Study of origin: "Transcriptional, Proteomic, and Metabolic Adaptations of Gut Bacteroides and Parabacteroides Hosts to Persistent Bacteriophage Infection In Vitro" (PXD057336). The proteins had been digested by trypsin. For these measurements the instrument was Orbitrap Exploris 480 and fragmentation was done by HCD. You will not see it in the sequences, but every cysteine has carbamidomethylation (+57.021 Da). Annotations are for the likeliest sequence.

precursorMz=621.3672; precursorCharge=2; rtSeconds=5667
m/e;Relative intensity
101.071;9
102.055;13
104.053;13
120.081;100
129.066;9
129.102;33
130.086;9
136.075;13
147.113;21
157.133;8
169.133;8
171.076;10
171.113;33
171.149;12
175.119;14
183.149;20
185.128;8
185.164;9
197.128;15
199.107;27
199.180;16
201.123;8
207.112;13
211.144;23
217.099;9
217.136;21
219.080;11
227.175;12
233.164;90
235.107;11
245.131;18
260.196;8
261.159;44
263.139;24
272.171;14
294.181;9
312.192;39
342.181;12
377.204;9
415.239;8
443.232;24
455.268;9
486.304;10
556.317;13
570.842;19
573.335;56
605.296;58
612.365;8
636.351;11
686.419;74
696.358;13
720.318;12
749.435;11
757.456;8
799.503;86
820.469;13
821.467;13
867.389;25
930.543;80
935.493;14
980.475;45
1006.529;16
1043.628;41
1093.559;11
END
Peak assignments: {"y(1)+ +R": 175.119, "y(2)+ +P": 272.171, "y(4)+ +TL": 486.304, "y(5)+ +S": 573.335, "y(6)+ +L": 686.419, "y(7)+ +L": 799.503, "y(8)+ +M": 930.543, "y(9)+ +L": 1043.628, "y(10)++ +P": 570.842, "b(2)+ +TP": 199.107, "b(3)+ +L": 312.192, "b(4)+ +M": 443.232, "b(5)+ +L": 556.317, "b(3)-H2O+": 294.181, "a(2)+": 171.113, "a(4)+": 415.239, "precursor-H2O++": 612.365, "int. PLM": 342.181, "int. PLML": 455.268, "M immonium": 104.053}
Best match: TPLMLLSTLPR
ID confidence: near certain, 99%
Modified residues: none; Calculated monoisotopic mass: 1240.7213 Da; Precursor mass error: -1.2 ppm; Explained intensity: 41%; Residues whose order the peaks leave open: T8-L9